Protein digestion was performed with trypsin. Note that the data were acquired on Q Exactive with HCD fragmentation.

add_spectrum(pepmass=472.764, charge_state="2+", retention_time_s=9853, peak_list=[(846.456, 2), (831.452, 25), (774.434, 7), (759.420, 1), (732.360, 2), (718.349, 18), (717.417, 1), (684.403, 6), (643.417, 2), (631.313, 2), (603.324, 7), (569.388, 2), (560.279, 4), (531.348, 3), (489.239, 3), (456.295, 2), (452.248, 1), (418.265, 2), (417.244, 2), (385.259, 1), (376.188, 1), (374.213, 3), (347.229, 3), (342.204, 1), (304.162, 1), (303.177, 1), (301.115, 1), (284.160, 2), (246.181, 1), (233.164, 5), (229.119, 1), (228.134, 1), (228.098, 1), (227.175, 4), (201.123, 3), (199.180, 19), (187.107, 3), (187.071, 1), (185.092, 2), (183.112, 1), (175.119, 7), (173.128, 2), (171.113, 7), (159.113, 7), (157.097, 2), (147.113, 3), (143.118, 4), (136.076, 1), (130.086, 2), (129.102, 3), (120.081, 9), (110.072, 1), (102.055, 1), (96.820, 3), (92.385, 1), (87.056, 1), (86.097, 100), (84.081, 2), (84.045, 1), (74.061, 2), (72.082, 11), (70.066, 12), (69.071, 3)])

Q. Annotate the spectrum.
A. 84.045 is imm. E-H2O, 86.097 is imm. L/I, 102.055 is imm. E, 175.119 is y(1), 199.180 is a(2), 201.123 is LD-CO internal, 227.175 is b(2), 229.119 is LD internal, 304.162 is y(2), 342.204 is b(3), 417.244 is y(3), 603.324 is y(4), 718.349 is y(5)

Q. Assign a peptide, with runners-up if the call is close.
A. LLDWLER [0.99]
Probably mixed in: SVVTTVVTAADAAGR (3+, m/z 473.26): 187.107 is b(2), 303.177 is y(3), 374.213 is y(4), 489.239 is y(5), 560.279 is y(6), 631.313 is y(7), 732.360 is y(8)